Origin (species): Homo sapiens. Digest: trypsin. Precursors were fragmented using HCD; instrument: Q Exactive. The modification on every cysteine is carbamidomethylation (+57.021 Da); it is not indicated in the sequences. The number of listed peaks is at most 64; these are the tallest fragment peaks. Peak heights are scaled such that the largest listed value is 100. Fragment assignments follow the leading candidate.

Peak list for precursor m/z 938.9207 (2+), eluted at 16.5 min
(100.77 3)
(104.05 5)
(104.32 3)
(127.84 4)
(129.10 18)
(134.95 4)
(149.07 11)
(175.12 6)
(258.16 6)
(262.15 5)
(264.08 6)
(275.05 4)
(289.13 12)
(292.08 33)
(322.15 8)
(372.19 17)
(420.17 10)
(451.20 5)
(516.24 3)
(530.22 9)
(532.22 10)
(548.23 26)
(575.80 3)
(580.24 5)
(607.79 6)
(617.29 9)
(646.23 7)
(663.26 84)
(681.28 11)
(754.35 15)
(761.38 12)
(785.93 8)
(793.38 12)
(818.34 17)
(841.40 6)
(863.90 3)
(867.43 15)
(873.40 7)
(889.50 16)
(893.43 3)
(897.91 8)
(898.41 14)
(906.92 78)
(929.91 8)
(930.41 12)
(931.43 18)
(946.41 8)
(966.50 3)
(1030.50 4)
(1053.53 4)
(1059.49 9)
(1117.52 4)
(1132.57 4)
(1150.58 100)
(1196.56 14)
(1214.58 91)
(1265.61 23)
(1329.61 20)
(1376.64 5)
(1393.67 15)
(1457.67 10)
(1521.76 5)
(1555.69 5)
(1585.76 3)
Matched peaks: 175.12 [y1+ +R]; 322.15 [y2+ +M[Oxidation]]; 451.20 [y3+ +E]; 580.24 [y4+ +E]; 681.28 [y5+ +T]; 818.34 [y6+ +H]; 931.43 [y7+ +L]; 1030.50 [y8+ +V]; 1117.52 [y9+ +S]; 1214.58 [y10+ +P]; 607.79 [y10++]; 1329.61 [y11+ +D]; 1457.67 [y12+ +Q]; 1585.76 [y13+ +K]; 793.38 [y13++]; 873.40 [y14++ +C]; 292.08 [b2+ +MC]; 420.17 [b3+ +K]; 548.23 [b4+ +Q]; 663.26 [b5+ +D]; 946.41 [b8+ +PSV]; 1059.49 [b9+ +L]; 1196.56 [b10+ +H]; 1555.69 [b13+ +TEE]; 258.16 [y2-CH4SO+]; 516.24 [y4-CH4SO+]; 617.29 [y5-CH4SO+]; 754.35 [y6-CH4SO+]; 867.43 [y7-CH4SO+]; 966.50 [y8-CH4SO+]; 1053.53 [y9-CH4SO+]; 1150.58 [y10-CH4SO+]; 575.80 [y10-CH4SO++]; 1265.61 [y11-CH4SO+]; 1393.67 [y12-CH4SO+]; 1521.76 [y13-CH4SO+]; 761.38 [y13-CH4SO++]; 841.40 [y14-CH4SO++]; 530.22 [b4-H2O+]; 646.23 [b5-NH3+]; 264.08 [a2+]; 906.92 [prec-CH4SO++]; 929.91 [prec-H2O++]; 930.41 [prec-NH3++]; 289.13 [int(CK)]; 372.19 [int(KQD)]; 532.22 [int(CKQD)]; 104.05 [M immonium]
Matches:
  MCKQDPSVLHTEEM[Oxidation]R | 99%
Modifications: oxidation on M14
Error: -0.5 ppm
Explained intensity: 88%
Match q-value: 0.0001
Measured neutral mass: 1875.827 Da
Stretches of unproven order: none